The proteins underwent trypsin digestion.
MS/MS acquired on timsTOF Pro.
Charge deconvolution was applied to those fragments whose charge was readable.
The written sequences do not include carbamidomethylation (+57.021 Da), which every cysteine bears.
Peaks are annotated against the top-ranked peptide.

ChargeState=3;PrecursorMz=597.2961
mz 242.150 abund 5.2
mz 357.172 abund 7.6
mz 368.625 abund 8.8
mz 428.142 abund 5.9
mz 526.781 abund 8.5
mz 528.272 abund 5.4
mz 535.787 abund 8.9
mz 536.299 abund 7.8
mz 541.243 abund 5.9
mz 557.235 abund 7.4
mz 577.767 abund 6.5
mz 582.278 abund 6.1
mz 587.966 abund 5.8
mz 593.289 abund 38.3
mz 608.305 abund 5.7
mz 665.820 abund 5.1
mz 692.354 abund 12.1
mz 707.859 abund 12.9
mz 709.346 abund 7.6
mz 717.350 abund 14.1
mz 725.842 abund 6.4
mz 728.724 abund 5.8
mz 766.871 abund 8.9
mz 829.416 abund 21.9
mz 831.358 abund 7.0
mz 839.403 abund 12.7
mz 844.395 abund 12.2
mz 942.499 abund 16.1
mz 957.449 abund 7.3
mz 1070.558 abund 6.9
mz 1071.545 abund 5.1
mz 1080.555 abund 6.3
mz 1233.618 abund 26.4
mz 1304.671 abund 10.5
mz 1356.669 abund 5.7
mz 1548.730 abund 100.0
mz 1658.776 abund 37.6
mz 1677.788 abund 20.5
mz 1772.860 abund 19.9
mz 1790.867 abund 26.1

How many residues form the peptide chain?
Length: 15 residues.

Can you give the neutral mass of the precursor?
M = (m/z − 1.00728) × 3 = 1788.866 Da.

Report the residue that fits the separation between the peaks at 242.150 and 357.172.
The observed gap, 115.022, agrees with the residue mass of aspartate (D), 115.027.

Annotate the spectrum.
- y(5), 593.289
- y(6) +V, 692.354
- y(7) +H, 829.416
- y(8) +L, 942.499
- y(9) +Q, 1070.558
- y(9) 2+, 535.787
- y(10) +Y, 1233.618
- y(11) +A, 1304.671
- y(12) 2+ +E, 717.350
- y(13) +D, 1548.730
- b(2) +LQ, 242.150
- b(3) +D, 357.172
- y(9)-H2O 2+, 526.781
- y(10)-H2O 2+, 608.305
- y(14)-H2O, 1658.776
- b(7)-NH3, 831.358
- b(9)-NH3 2+, 541.243

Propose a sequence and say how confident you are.
LQDEAYQLHVSTETR
Confidence: 99%